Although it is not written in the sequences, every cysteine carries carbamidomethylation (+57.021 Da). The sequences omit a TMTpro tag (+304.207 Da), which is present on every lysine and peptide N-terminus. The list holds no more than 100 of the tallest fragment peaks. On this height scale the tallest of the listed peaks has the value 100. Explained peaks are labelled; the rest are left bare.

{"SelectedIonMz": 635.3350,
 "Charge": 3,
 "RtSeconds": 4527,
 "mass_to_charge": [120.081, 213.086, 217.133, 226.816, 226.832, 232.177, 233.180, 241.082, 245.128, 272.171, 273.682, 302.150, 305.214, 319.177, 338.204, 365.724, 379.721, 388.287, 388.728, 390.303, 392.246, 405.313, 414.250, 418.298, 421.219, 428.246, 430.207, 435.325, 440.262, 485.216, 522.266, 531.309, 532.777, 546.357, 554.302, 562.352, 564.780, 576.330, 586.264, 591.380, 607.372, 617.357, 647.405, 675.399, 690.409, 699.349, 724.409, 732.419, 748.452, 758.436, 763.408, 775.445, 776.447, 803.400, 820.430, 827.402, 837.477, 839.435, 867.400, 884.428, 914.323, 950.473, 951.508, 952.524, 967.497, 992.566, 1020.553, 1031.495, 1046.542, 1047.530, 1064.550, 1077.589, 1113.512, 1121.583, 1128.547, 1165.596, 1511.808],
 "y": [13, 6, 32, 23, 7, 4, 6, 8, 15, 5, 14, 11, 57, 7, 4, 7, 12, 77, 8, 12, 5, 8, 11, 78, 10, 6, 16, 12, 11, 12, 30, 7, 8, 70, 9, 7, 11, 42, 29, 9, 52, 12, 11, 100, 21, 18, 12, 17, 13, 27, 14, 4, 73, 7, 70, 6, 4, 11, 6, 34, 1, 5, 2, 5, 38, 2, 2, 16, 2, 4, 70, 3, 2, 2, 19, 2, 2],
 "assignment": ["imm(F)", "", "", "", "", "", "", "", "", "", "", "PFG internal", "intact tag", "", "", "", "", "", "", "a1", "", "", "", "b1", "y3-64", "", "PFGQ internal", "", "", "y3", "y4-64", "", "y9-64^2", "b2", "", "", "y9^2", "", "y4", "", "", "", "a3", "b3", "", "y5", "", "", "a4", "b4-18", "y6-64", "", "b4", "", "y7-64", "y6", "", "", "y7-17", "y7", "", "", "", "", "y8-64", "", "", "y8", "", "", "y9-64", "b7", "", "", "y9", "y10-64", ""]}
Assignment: LQETPFGQLTYM[Oxidation]R (secure, 99%)
Formula: C79[13C]7H135N19[15N]2O25S | Calculated mass: 1902.9834 Da | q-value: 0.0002 | Protein: Elongation factor G 2 (fusA2, Q6MP77) | Protein's organism: Bdellovibrio bacteriovorus
Probably mixed in: SLGQFNLDGINPAPR/3 at m/z 635.02, with y2 272.171, y4 440.262, y5 554.302, b3 562.352, b4 690.409, y7 724.409, b5 837.477, y8 839.435, y9 952.524

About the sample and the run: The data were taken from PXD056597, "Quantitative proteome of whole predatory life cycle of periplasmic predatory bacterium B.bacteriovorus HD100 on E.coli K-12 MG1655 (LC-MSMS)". The biological material was derived from Bdellovibrio bacteriovorus HD100. Sample conditions: strain: HD100 and K-12 MG1655; material: cell pellet; genotype: wild type; medium: Ca/HEPES buffer. The enzyme used for digestion was trypsin. Analysis was carried out on Orbitrap Fusion Lumos.